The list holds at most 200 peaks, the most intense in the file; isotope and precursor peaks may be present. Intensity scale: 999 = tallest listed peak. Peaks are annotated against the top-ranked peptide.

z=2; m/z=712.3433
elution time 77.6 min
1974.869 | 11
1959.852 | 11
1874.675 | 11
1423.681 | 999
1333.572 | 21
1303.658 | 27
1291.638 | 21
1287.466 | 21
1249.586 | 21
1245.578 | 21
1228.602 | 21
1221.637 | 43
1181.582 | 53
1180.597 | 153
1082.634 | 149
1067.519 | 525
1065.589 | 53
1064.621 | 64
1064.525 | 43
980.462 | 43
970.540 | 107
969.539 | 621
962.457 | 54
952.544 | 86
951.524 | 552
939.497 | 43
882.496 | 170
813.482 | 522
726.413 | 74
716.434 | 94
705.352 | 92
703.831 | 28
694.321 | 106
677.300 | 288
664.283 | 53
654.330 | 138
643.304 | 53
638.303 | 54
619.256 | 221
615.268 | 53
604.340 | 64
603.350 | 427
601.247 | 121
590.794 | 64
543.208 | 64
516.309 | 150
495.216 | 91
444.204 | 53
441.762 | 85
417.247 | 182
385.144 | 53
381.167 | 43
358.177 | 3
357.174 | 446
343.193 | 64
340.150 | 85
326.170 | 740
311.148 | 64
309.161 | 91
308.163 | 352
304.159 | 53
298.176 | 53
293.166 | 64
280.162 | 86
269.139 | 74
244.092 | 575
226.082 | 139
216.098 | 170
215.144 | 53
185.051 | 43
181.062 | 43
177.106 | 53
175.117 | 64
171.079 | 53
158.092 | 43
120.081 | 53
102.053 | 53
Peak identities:
| m/z | ion |
|---|---|
| 1423.681 | p |
| 969.539 | y9-H3PO4 |
| 244.092 | b2 |
| 1067.519 | y9 |
| 813.482 | y7 |
| 357.174 | b3 |
| 603.350 | y5 |
| 417.247 | y3 |
| 216.098 | a2 |
| 882.496 | y8-H3PO4 |
| 1180.597 | y10 |
| 516.309 | y4 |
| 1082.634 | y10-H3PO4 |
| 226.082 | b2-H2O |
| 970.540 | y9-H3PO4+i |
| 716.434 | y6 |
| 280.162 | int PIS-H2O |
| 340.150 | b3-NH3 |
| 441.762 | y8-H3PO4²⁺ |
| 175.117 | y1 |
| 590.794 | y10²⁺ |
| 962.457 | y8-H2O |
| 102.053 | Imm-E |
| 298.176 | int PIS |
| 304.159 | y2 |
| 444.204 | b4 |
| 980.462 | y8 |
| 158.092 | y1-NH3 |
| 703.831 | p-NH3²⁺ |
| 1249.586 | b11 |
| 1291.638 | y11-H2O |
| 358.177 | b3+i |
Assignment: NEISS[Phospho]PISVLER
Probability: 99%
PTMs: phosphorylation on S5
Formula: C57H99N16O24P
Error: -2.5 ppm
Explained intensity: 59%
Cleavages seen: 10 of 11
Neutral mass: 1422.672 Da
Residues whose order the peaks leave open: N1-E2

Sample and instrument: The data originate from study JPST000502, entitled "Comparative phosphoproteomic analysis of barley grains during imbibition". Experimental condition: organism: Hordeum vulgare; strain: Golden Promise; material: embryo; extract: phosphopeptide enrichment (HAMMOC, titania). Proteins were proteolysed with trypsin. Mass spectrometer used: TripleTOF 5600.